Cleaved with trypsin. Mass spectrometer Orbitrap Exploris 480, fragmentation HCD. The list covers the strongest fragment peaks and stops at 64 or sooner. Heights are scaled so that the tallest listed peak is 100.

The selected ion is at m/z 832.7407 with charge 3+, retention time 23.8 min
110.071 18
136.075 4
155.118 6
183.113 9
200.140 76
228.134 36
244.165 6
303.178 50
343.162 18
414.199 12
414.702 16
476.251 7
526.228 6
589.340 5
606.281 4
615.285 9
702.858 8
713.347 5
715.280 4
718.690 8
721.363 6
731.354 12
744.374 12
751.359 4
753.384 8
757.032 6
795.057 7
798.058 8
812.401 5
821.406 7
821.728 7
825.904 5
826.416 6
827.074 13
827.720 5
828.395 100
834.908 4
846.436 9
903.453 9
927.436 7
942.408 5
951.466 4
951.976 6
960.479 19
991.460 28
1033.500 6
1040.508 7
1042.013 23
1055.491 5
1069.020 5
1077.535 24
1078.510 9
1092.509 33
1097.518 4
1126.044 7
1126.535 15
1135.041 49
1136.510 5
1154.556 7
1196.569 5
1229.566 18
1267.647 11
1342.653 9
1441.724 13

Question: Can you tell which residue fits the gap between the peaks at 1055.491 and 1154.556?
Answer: It works out to 99.065, which fits valine (V) (residue mass 99.068).

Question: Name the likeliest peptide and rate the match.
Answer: {"NLDAYNNHIVLHTYPGQQDQR": 0.99}

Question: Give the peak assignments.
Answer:
mz,ion
828.395,y(7)
200.140,a(2)
303.178,y(2)
1135.041,y(19)^2
228.134,b(2)
1092.509,y(9)
991.460,y(8)
1077.535,y(18)^2
1042.013,y(17)^2
960.479,y(16)^2
343.162,b(3)
110.071,Imm-H
1229.566,y(10)
414.702,y(7)^2
1126.535,y(19)-17^2
1441.724,y(12)
414.199,b(4)
744.374,b(13)-18^2
1267.647,b(11)
1342.653,y(11)
846.436,y(14)^2
615.285,y(10)^2
903.453,y(15)^2
753.384,b(13)^2
702.858,b(12)^2
718.690,y(18)^3
1126.044,y(19)-18^2
1154.556,b(10)
526.228,internal-PGQQD
951.976,y(16)-18^2 isotope
1033.500,y(17)-17^2
757.032,y(19)^3
721.363,y(12)^2
1055.491,b(9)
1069.020,y(18)-17^2
942.408,b(8)
825.904,b(14)-18^2
834.908,b(14)^2
1097.518,b(19)^2
136.075,Imm-Y
606.281,y(10)-18^2
951.466,y(16)-18^2